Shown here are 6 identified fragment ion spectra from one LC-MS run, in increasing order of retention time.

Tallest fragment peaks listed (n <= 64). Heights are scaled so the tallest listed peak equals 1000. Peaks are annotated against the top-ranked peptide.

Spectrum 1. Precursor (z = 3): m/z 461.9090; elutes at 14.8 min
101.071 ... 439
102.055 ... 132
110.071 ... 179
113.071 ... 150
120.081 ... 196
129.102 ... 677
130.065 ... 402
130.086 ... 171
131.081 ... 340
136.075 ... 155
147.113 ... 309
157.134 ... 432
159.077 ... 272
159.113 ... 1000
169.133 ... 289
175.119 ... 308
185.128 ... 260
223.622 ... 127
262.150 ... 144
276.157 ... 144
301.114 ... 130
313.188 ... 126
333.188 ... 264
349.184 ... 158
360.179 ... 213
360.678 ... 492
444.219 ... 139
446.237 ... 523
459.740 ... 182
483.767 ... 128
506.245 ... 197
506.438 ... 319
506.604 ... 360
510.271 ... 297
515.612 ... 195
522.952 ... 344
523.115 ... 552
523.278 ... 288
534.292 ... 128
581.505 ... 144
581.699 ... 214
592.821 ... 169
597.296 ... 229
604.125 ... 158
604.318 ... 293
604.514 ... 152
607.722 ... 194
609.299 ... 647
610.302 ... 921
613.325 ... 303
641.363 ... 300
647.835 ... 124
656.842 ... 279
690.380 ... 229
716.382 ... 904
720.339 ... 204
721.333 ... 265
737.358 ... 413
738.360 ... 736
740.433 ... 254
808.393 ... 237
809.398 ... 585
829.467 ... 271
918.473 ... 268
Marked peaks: immonium E = 102.055; immonium H = 110.071; y1-H2O = 129.102; y1-NH3 = 130.086; a2 = 131.081; y1 = 147.113; b2 = 159.077; y2 = 276.157; y8(2+) = 483.767; y4 = 506.245; y9(2+) = 534.292; y11-H2O(2+) = 604.318; b12-H2O(2+) = 610.302; y11(2+) = 613.325; y12-H2O(2+) = 647.835; y12(2+) = 656.842; y6 = 716.382; y7 = 829.467
Leading candidate: ASGTTHLPLTEEK (prob. 0.99)
Error: +0.7 ppm
Bonds covered: 9 of 12
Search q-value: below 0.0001
Protein match: Sulfatase (Amuc_1755, B2UML7)
Probably co-isolated: LAQFEASR, 2+, precursor 461.24. Ions: y1 = 175.119; b2 = 185.128; y2 = 262.150; b3 = 313.188; y3 = 333.188; y5 = 609.299; y6 = 737.358; y7 = 808.393

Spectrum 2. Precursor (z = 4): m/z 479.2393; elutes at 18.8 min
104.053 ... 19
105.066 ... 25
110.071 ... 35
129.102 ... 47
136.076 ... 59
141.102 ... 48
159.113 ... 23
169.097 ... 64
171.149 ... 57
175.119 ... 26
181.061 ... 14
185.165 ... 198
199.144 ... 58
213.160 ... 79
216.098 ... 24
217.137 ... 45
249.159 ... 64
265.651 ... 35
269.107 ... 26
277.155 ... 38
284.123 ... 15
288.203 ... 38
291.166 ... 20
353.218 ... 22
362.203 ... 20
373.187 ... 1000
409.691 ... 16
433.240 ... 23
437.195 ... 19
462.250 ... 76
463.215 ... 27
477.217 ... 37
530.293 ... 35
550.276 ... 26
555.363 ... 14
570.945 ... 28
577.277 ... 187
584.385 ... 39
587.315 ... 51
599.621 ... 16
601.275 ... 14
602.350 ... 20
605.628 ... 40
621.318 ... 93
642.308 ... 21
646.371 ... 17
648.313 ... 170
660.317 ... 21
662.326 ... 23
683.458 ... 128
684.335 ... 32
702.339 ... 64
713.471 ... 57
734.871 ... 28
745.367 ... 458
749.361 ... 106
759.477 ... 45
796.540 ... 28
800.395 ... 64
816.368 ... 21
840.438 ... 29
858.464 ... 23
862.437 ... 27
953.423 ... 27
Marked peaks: immonium M = 104.053; immonium H = 110.071; a2 = 159.113; b2-H2O = 169.097; y1 = 175.119; y2 = 288.203; y15(3+) = 605.628; y5 = 662.326; y11(2+) = 684.335; y12(2+) = 734.871; y6 = 749.361; b7 = 800.395; y7 = 862.437
Leading candidate: VSQMTRPDHISNMEIR (prob. 0.90)
Error: +1.7 ppm
Bonds covered: 9 of 15
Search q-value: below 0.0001
Protein match: ATPase AAA-2 domain protein (Amuc_0059, B2ULB6)
Probably co-isolated: MHPAIAIDGPAASGK, 3+, precursor 479.25. Ions: b2 = 269.107; y3 = 291.166; y4 = 362.203; y5 = 433.240; b4 = 437.195; y6 = 530.293; y7 = 587.315; b6 = 621.318; y8 = 702.339

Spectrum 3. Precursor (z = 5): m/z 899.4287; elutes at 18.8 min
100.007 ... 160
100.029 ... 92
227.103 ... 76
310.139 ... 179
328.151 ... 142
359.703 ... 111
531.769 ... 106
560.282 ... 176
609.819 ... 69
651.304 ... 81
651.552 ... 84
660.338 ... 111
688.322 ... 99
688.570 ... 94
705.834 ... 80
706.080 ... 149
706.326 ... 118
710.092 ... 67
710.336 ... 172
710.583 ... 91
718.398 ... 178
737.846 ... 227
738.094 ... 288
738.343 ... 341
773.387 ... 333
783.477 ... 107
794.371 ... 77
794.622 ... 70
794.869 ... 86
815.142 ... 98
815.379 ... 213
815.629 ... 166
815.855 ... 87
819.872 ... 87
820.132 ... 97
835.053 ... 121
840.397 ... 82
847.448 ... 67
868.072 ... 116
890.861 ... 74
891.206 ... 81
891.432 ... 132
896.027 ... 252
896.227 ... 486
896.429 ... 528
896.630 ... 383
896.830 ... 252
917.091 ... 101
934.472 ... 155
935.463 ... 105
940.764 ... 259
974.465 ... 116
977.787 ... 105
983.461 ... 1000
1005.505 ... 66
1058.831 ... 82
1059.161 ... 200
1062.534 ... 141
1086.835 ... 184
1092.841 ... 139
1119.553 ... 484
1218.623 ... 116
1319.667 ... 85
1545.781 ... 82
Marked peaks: int PET-H2O = 310.139; int PET = 328.151; y6(2+) = 359.703; y10(2+) = 531.769; y11(2+) = 560.282; y12(2+) = 609.819; y13(2+) = 660.338; y6 = 718.398; y15(2+) = 773.387; b21(3+) = 835.053; y7 = 847.448; b22(3+) = 868.072; parent-NH3(5+) = 896.027; parent-NH3(5+)+i = 896.227; parent-NH3(5+)+2i = 896.429; parent-NH3(5+)+3i = 896.630; b23(3+) = 917.091; y8 = 934.472; b24(3+) = 940.764; b25(3+) = 983.461; y9 = 1005.505; b27(3+) = 1058.831; b27(3+)+i = 1059.161; y10 = 1062.534; y11 = 1119.553; y12 = 1218.623; y13 = 1319.667; y15 = 1545.781
Leading candidate: ESFRPNRNAEQQERHEQHGGDVFAQPETVGGASEGPFNKR (prob. 0.90)
Error: +0.7 ppm
Bonds covered: 13 of 39
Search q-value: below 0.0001
Protein match: Uncharacterized protein (Amuc_1129, B2UR70)

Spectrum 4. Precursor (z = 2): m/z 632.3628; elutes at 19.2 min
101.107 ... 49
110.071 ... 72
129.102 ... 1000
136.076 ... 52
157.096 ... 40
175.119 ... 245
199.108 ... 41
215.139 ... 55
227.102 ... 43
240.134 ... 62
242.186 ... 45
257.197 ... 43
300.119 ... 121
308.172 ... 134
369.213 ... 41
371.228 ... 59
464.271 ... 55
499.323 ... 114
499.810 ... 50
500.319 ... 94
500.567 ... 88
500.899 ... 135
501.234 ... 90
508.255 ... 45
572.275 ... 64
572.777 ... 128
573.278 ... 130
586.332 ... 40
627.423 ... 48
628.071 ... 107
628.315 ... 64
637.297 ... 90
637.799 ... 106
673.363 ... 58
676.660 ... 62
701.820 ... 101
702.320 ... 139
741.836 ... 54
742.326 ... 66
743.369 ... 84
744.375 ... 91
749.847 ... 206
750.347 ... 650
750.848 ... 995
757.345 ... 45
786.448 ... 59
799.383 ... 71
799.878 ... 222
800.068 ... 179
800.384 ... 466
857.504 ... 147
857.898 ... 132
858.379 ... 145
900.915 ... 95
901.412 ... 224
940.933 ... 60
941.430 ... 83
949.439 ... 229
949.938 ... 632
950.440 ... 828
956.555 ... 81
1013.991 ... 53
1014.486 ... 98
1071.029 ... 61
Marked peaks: immonium H = 110.071; y1 = 175.119; b3 = 308.172; y6 = 586.332; y7 = 673.363; y8 = 786.448; y10 = 956.555
Leading candidate: GLHVALSPAATAR (prob. 0.90)
Error: +1.2 ppm
Bonds covered: 5 of 12
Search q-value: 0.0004
Protein match: Radical SAM domain protein (Amuc_0792, B2UQ91)

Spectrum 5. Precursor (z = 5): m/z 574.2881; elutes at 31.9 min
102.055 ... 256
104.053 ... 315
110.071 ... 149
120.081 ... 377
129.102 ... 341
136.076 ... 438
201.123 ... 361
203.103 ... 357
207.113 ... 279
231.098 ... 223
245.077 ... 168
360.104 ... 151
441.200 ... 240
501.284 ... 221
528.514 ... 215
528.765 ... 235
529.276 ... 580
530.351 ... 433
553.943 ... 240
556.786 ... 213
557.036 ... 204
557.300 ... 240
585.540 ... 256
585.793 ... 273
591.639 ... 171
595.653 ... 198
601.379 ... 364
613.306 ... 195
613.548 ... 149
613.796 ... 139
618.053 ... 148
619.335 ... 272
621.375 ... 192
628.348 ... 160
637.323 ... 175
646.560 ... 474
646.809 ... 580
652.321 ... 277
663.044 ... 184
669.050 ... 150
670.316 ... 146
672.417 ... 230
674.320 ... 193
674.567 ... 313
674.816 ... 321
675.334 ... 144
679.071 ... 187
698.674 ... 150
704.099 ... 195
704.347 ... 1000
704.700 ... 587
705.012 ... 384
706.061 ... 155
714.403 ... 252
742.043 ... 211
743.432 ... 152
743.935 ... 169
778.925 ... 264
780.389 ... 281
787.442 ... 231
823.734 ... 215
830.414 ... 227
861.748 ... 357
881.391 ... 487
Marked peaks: immonium E = 102.055; immonium M = 104.053; immonium F = 120.081; y1-H2O = 129.102; immonium Y = 136.076; b7(2+) = 441.200; y17(3+) = 595.653; y6 = 601.379; y18(3+) = 619.335; b5 = 652.321; y7 = 672.417; y14(2+) = 714.403; y15(2+) = 778.925; y8 = 787.442; b7 = 881.391
Leading candidate: FRYANNDMADLEAKLQEADAAGARVK (prob. 0.90)
Error: +0.3 ppm
Bonds covered: 9 of 25
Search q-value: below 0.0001
Protein match: 2-amino-3-ketobutyrate coenzyme A ligase (kbl, B2ULD3)

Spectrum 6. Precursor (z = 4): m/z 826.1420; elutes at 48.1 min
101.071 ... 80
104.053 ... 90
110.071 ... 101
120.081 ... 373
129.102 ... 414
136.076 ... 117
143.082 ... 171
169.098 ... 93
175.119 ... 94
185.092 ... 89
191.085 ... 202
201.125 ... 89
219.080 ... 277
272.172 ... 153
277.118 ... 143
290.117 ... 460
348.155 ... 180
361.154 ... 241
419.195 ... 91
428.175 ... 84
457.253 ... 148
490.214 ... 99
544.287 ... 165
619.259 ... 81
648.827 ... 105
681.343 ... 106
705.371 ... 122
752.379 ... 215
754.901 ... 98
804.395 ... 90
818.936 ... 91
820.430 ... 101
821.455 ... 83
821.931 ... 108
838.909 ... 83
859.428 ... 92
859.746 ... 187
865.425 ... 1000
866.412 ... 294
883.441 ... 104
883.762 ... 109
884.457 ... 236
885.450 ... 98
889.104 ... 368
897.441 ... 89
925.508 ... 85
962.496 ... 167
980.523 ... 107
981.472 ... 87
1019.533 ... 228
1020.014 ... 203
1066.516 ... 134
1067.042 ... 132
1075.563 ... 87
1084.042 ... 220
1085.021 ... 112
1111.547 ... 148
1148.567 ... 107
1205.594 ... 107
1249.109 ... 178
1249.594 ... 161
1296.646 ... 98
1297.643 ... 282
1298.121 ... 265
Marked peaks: immonium Q = 101.071; immonium M = 104.053; immonium H = 110.071; immonium F = 120.081; int AA = 143.082; int AP = 169.098; y1 = 175.119; int PS = 185.092; a2 = 191.085; b2 = 219.080; int FE = 277.118; b3 = 290.117; int AFE = 348.155; b4 = 361.154; int AAFE = 419.195; y4 = 457.253; b5-H2O = 490.214; y5 = 544.287; b6-H2O = 619.259; y12(2+) = 648.827; y6 = 681.343; y13(2+) = 705.371; y7 = 752.379; y14(2+) = 754.901; y15(2+) = 818.936; y24(3+) = 865.425; y16(2+) = 884.457; y25(3+) = 889.104; y18(2+) = 962.496; b28(3+) = 981.472; y19(2+) = 1019.533; y20(2+) = 1084.042; y10 = 1111.547; y21(2+) = 1148.567; y22(2+) = 1205.594; y23(2+) = 1249.109; y12 = 1296.646; y24(2+) = 1297.643
Leading candidate: SMAAFEAPSNEENGVMQVLGKMLDAHSPQGR (prob. 0.99)
Error: +1.9 ppm
Bonds covered: 23 of 30
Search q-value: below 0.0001
Protein match: Cof-like hydrolase (Amuc_1549, B2ULI3)

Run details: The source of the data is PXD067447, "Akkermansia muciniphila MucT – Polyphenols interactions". The sample originates from Akkermansia muciniphila ATCC BAA-835. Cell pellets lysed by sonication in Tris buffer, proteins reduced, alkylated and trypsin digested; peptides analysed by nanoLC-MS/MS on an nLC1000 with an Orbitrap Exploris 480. Conditions of this sample: strain: MucT (ATCC BAA-835); material: cells; medium: basal medium; treatment: vehicle control; time: 21 h. Protease used: trypsin. Acquisition: HCD on Orbitrap Exploris 480.